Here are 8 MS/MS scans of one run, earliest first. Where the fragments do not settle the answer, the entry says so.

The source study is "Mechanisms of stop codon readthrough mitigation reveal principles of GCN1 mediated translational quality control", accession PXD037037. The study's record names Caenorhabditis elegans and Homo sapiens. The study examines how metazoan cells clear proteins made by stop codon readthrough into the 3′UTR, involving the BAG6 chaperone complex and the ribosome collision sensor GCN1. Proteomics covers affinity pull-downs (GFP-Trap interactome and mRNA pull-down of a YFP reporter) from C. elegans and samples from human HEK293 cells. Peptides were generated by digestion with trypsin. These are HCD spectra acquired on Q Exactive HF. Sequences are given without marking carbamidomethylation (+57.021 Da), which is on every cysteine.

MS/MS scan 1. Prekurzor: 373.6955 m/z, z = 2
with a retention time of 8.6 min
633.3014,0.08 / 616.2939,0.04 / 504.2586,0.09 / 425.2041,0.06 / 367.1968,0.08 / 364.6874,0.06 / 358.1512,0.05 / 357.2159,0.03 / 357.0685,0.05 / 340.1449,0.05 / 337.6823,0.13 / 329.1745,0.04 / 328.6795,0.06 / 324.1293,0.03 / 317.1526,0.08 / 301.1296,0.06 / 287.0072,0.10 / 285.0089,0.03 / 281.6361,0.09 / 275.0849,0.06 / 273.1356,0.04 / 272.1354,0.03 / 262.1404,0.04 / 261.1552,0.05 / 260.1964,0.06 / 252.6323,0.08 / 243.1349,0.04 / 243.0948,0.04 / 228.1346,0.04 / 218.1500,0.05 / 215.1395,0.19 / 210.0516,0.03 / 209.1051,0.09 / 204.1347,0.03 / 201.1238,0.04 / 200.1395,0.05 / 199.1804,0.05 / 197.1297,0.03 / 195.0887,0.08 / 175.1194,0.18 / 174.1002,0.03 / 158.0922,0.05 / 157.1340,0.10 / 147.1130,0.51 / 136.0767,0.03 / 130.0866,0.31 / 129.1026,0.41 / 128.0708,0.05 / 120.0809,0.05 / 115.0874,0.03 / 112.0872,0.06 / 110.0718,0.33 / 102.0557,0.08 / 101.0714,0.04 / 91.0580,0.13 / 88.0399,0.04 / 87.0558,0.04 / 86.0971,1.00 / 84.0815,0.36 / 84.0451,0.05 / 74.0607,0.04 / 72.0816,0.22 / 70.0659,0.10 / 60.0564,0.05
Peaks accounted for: nothing assigned
Likeliest peptide: no reliable match

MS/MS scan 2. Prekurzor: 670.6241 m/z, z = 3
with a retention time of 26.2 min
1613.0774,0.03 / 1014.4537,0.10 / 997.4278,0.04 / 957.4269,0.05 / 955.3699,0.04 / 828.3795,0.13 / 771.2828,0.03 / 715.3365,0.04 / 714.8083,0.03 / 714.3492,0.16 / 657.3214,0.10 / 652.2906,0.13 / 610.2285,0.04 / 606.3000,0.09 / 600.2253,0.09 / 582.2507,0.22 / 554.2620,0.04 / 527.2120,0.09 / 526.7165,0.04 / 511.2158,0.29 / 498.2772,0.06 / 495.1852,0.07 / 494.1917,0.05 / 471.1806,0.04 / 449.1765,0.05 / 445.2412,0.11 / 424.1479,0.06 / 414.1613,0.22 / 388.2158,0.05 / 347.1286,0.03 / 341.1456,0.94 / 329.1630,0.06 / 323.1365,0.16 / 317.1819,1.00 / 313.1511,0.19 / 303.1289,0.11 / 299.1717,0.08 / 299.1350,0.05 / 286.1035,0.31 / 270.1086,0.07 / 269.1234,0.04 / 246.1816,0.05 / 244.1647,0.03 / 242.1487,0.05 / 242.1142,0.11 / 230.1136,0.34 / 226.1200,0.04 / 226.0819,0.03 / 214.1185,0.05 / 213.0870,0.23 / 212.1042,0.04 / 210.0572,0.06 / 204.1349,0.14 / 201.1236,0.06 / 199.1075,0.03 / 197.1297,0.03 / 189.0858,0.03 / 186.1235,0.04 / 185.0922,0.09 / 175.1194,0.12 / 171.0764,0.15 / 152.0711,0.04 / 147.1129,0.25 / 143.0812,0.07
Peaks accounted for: nothing assigned
Likeliest peptide: no confident match

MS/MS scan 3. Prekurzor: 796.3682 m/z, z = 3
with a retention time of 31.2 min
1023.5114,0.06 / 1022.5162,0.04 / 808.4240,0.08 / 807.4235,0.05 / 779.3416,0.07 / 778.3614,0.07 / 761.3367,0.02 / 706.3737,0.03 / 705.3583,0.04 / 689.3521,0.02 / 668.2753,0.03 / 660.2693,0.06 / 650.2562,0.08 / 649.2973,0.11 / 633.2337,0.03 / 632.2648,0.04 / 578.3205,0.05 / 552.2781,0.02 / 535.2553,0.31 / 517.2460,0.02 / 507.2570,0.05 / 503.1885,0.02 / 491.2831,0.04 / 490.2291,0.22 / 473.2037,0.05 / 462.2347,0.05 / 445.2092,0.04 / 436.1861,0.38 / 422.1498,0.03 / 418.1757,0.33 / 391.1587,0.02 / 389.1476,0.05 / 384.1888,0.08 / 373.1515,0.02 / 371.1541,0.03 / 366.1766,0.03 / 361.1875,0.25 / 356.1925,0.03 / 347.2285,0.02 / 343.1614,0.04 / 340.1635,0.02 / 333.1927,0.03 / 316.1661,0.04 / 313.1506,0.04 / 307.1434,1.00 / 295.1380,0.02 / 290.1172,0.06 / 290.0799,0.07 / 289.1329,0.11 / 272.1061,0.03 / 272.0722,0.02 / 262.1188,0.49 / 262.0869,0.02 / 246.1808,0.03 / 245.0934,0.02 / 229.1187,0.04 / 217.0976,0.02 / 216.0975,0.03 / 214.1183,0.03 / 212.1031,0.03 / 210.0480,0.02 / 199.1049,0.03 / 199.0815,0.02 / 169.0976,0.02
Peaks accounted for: nothing assigned
Likeliest peptide: unknown

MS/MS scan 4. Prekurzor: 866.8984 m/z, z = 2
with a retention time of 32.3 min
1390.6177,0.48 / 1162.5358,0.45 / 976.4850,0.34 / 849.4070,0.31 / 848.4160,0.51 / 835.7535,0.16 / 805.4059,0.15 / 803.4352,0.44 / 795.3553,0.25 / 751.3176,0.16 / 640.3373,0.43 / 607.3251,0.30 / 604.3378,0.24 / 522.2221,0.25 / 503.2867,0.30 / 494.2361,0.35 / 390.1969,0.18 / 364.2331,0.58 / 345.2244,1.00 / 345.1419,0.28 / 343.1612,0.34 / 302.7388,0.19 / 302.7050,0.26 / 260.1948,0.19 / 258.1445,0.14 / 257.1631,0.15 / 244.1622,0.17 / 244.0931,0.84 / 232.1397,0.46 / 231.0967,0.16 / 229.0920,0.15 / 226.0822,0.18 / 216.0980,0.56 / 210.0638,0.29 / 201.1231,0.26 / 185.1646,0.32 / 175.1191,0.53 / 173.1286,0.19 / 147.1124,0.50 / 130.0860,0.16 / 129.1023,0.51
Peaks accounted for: 175.1191 y1; 232.1397 y2; 345.2244 y3; 503.2867 y5; 604.3378 y6; 805.4059 y8; 976.4850 y10; 1162.5358 y12; 1390.6177 y14; 244.0931 b2; 343.1612 b3; 226.0822 b2-H2O; 216.0980 a2; 229.0920 internal NN
Likeliest peptide: NEVNNGEGNNSTSAIGR [very strong, 99%]
Molecular formula: C66H109N25O30
Bonds covered: 10 of 16
Order not shown by the fragments: N1-E2, G6-E7, G8-N9, N10-S11, S13-A14

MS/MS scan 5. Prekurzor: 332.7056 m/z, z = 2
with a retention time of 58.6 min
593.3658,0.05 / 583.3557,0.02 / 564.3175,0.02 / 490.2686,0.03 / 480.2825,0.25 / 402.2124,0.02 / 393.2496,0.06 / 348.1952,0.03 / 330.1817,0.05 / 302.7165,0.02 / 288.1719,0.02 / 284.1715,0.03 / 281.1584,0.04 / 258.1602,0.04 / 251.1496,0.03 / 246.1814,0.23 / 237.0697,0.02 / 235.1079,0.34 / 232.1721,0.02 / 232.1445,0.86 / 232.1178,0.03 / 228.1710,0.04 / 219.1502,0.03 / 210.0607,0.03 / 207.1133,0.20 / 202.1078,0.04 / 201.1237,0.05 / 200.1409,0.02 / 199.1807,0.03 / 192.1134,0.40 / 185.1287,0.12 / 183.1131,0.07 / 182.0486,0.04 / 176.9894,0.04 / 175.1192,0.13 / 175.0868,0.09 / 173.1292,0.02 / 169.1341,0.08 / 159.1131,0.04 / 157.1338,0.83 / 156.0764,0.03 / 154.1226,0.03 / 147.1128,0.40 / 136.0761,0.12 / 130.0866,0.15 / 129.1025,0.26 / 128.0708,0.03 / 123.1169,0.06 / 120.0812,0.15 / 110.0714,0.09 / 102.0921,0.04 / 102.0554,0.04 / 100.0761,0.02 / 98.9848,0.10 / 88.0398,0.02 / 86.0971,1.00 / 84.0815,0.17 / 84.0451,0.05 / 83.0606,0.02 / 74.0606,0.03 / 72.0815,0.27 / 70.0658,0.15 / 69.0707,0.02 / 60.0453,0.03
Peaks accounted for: nothing assigned
Likeliest peptide: unidentified

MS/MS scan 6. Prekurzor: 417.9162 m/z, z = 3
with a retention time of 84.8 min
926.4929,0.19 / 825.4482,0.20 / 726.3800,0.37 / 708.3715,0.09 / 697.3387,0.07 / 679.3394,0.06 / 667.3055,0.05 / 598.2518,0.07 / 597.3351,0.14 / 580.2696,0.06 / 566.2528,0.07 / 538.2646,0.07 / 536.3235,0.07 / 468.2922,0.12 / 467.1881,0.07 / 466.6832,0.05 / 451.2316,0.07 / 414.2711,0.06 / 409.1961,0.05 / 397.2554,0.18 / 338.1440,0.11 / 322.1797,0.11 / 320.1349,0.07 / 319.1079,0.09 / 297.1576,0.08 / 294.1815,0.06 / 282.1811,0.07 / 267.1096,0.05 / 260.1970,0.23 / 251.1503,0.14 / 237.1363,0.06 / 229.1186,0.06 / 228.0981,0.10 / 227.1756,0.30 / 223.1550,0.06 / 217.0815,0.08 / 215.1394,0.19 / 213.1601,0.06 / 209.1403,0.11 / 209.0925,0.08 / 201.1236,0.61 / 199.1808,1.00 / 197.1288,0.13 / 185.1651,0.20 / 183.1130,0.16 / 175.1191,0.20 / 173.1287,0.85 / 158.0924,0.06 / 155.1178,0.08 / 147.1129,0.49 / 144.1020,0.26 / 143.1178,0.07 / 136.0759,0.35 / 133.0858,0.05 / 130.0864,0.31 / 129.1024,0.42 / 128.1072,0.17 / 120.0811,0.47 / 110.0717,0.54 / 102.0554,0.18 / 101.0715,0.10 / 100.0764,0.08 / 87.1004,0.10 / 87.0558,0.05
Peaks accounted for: 147.1129 y1; 260.1970 y2; 397.2554 y3; 468.2922 y4; 597.3351 y5; 726.3800 y6; 825.4482 y7; 926.4929 y8; 227.1756 b2; 129.1024 y1-H2O; 130.0864 y1-NH3; 708.3715 y6-H2O; 199.1808 a2; 320.1349 internal EAH-H2O; 338.1440 internal EAH; 451.2316 internal EAHL; 467.1881 internal EEAH; 102.0554 imm. E; 110.0717 imm. H
Likeliest peptide: LIVTVEEAHLK [very strong, 99%]
Molecular formula: C57H98N14O17
Bonds covered: 9 of 10
Order not shown by the fragments: none

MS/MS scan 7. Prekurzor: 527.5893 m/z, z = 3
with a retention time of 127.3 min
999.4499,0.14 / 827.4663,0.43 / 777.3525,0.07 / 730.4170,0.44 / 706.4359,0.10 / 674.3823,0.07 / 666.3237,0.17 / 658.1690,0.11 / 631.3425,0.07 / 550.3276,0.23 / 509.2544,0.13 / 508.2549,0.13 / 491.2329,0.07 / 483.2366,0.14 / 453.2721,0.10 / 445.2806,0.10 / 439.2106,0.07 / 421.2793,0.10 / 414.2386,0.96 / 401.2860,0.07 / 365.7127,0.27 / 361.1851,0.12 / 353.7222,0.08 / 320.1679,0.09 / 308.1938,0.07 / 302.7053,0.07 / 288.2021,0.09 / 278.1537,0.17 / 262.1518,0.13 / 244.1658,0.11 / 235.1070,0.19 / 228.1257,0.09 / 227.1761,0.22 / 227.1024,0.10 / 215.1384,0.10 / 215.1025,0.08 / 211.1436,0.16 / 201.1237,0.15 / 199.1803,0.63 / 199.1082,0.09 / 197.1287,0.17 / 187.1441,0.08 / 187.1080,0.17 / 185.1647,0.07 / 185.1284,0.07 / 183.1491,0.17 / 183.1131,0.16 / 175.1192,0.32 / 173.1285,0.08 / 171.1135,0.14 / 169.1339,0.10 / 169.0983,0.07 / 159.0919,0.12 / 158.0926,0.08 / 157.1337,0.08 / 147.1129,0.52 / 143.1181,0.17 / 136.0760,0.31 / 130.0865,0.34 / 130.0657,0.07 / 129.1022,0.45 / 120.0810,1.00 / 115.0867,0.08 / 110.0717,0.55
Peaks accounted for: nothing assigned
Likeliest peptide: not identified

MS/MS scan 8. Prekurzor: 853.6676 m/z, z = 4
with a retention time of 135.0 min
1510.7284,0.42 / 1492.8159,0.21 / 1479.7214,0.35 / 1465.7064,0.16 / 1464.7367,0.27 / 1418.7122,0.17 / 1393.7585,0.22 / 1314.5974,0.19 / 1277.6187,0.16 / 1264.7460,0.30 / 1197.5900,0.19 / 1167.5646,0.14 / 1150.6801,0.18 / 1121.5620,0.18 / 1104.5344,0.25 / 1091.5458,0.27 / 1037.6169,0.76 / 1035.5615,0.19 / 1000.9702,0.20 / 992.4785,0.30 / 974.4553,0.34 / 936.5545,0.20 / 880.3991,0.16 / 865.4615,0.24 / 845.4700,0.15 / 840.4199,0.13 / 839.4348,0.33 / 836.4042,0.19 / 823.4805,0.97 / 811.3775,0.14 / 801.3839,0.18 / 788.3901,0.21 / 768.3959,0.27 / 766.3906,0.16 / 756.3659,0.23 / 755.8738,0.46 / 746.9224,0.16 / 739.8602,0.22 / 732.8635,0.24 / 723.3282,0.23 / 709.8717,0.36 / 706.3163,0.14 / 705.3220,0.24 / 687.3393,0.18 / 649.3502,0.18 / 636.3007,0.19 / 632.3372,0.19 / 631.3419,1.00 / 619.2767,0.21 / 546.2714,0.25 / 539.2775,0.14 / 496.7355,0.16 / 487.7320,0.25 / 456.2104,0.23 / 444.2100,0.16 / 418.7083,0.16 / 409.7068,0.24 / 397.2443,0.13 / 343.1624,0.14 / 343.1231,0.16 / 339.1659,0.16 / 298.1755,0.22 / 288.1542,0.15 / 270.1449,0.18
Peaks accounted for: nothing assigned
Likeliest peptide: no reliable match